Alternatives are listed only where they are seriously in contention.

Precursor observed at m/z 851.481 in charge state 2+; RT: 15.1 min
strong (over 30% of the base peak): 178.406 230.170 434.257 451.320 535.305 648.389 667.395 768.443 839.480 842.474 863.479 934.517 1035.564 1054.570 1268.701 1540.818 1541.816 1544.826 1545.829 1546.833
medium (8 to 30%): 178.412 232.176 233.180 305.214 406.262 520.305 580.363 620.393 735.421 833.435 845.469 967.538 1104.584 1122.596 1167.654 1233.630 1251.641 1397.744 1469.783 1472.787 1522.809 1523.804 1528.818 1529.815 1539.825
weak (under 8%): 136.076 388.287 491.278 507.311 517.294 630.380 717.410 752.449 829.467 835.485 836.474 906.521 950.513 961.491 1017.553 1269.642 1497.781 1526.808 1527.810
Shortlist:
- [TMTpro]-ETISQATSEK[TMTpro] [very high]
Elemental formula: C60[13C]14H126N14[15N]4O26; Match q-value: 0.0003; Taxon: Homo sapiens; Precursor neutral mass: 1700.947 Da; Stretches of unproven order: none
Fragment assignments: 1054.570 y7 | 648.389 b3 | 451.320 y1 | 434.257 b1 | 535.305 b2 | 667.395 y3 | 839.480 y5 | 768.443 y4 | 934.517 b6 | 863.479 b5 | 1268.701 y9 | 842.474 precursor-H2O++ | 1035.564 b7 | 735.421 b4 | 1251.641 b9 | 580.363 y2 | 1167.654 y8 | 305.214 cleaved tag | 967.538 y6 | 620.393 a3 | 845.469 b5-H2O | 1233.630 b9-H2O | 1122.596 b8 | 1104.584 b8-H2O | 406.262 a1 | 1017.553 b7-H2O | 906.521 a6 | 835.485 a5 | 630.380 b3-H2O | 950.513 y6-NH3 | 717.410 b4-H2O | 517.294 b2-H2O | 507.311 a2

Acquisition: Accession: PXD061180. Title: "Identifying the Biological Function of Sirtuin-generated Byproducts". Sample source (organism): Homo sapiens. Sample conditions: strain: HCT116; material: cell lysate; extract: soluble fraction after 48-58 °C heat gradient; multiplexed treatments: water control, O-acetyl-ADP-ribose, ADP-ribose, nicotinamide, NAD, AMP (1 mM each). Proteins were proteolysed with trypsin. Mass spectrometer Orbitrap Fusion Lumos, fragmentation HCD.